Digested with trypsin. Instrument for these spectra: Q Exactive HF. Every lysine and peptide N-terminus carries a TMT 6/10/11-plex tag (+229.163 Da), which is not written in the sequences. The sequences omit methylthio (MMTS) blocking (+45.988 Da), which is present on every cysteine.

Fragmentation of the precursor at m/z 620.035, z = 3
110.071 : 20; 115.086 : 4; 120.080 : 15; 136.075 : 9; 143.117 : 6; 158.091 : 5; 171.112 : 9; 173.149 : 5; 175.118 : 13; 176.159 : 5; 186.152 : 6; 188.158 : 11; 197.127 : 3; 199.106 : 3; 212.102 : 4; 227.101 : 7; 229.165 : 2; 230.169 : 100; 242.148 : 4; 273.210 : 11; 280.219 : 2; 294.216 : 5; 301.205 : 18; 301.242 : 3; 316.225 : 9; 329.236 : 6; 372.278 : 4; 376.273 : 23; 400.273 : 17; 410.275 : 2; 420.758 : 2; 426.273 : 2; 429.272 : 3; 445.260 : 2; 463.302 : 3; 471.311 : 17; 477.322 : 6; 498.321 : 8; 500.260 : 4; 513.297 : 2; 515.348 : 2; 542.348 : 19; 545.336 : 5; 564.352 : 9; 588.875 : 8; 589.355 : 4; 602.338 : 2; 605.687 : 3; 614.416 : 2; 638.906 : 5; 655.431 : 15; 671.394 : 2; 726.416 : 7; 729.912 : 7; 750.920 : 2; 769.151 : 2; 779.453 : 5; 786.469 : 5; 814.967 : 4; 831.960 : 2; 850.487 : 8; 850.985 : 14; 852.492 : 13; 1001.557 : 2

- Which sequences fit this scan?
  AVAALMTNPEVRK, probability 0.99

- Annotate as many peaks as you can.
  intact tag 230.17
y1 376.27
b4 542.35
b1 301.21
b3 471.31
b2 400.27
b5 655.43
a1 273.21
y3++ 316.23
y11++ 729.91
y12++ 779.45
b6 786.47
internal VAA 242.15
a2 372.28
y5++ 429.27
y8++ 602.34
b8 1001.56
y2-NH3 515.35
y3-NH3 614.42
y5-NH3++ 420.76

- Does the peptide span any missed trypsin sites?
  1: after R12.

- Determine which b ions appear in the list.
  b1, b2, b3, b4, b5, b6 and b8.

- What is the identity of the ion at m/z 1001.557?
  The identity of the m/z 1001.557 peak is b8: the first 8 residues (AVAALMTN), charge 1+.